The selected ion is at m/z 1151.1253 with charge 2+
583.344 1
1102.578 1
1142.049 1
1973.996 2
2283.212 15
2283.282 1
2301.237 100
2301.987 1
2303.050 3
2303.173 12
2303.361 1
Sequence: QLIEVFKEDPNQEISLASLK, probability 0.60 or other, probability 0.40
Precursor neutral mass: 2300.236 Da
Fragment assignments: [(583.344, "b5"), (1102.578, "b9"), (2301.237, "p")]

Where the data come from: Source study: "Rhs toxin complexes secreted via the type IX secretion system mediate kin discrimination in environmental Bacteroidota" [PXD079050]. The sample was obtained from Chryseobacterium nematophagum. Sample conditions: material: culture supernatant (secreted proteins); time: overnight culture; extract: TCA precipitation. The proteins were cleaved with trypsin. The mass spectrometer was timsTOF HT.